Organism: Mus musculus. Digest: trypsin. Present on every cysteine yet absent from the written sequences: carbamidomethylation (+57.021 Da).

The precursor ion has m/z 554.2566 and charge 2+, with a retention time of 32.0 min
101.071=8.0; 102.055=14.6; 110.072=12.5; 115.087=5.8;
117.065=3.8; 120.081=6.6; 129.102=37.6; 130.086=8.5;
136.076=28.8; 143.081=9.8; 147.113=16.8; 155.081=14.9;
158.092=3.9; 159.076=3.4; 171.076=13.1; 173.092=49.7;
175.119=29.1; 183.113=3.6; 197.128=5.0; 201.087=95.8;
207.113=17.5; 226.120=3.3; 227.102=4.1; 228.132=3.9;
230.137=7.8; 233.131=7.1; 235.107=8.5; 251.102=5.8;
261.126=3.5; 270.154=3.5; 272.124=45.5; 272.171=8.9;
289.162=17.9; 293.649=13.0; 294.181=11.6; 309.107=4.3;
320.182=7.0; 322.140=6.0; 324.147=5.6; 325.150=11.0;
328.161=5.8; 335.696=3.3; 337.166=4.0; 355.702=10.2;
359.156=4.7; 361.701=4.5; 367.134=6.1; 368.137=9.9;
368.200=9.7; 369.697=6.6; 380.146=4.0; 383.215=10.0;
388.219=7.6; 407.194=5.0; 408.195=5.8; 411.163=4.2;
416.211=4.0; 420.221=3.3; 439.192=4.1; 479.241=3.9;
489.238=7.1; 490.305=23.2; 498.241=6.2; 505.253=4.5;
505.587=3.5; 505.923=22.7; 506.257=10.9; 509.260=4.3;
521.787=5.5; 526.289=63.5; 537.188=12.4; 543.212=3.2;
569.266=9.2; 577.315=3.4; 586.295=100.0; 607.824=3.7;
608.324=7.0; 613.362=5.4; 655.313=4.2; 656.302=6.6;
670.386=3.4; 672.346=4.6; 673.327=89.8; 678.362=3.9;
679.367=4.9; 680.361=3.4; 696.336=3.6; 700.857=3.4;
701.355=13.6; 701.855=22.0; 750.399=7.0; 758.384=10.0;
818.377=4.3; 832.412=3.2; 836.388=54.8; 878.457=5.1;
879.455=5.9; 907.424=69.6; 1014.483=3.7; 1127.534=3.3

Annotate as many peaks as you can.
mz,ion
175.119,y1
289.162,y2
489.238,y4
586.295,y5
293.649,y5++
673.327,y6
337.166,y6++
836.388,y7
907.424,y8
201.087,b2
272.124,b3
158.092,y1-NH3
569.266,y5-NH3
655.313,y6-H2O
656.302,y6-NH3
328.161,y6-H2O++
818.377,y7-H2O
173.092,a2
207.113,int. AY-CO
235.107,int. AY
251.102,int. YS
322.140,int. AYS
102.055,Imm-E
136.076,Imm-Y

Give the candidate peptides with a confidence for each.
AEAYSPAENR
Assignment confidence: 0.99
Could also be: none

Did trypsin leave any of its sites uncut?
Zero missed sites.

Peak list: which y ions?
y1, y2, y4, y5, y6, y7 and y8.